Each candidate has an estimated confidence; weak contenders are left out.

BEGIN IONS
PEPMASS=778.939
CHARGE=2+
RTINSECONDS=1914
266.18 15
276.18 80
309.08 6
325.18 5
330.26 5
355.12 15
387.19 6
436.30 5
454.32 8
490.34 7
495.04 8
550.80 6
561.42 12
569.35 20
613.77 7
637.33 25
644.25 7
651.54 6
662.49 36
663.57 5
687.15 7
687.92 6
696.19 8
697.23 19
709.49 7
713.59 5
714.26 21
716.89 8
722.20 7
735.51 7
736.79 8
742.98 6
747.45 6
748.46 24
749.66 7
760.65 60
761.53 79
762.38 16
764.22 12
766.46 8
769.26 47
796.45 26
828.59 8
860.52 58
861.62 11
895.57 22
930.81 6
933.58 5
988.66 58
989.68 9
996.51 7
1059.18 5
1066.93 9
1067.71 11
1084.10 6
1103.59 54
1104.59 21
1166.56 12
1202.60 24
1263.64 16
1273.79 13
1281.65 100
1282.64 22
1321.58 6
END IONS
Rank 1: SPVAVDKVVTAVDTR [almost certain]
Modifications: none; Chemical formula: C67H117N19O23; Intensity explained: 72%; Observed mass: 1555.863 Da; Order not shown by the fragments: T14-R15
Identified fragments:
- y(2), 276.18
- y(4), 490.34
- y(5), 561.42
- y(6), 662.49
- y(7), 761.53
- y(8), 860.52
- y(9), 988.66
- y(9)^2, 495.04
- y(10), 1103.59
- y(11), 1202.60
- y(12), 1273.79
- y(12)^2, 637.33
- y(13)^2, 687.15
- y(14)^2, 735.51
- b(4), 355.12
- b(5), 454.32
- b(6), 569.35
- b(7), 697.23
- b(8), 796.45
- b(9), 895.57
- b(10), 996.51
- b(11), 1067.71
- b(12), 1166.56
- b(13), 1281.65
- y(6)-18, 644.25
- b(3)-18, 266.18
- b(5)-18, 436.30
- b(13)-18, 1263.64
- y(6) iso1, 663.57
- y(7) iso1, 762.38
- y(8) iso1, 861.62
- y(9) iso1, 989.68
- y(10) iso1, 1104.59
- b(13) iso1, 1282.64

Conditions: Recorded for this sample: organism: Thraustochytrium sp; strain: ATCC 26185; material: cells; treatment: NaCl 0 g/L. Protein digestion was performed with trypsin. The technique used to fragment the peptides was CID. Fragments were measured at unit resolution, so match them within 0.5 m/z.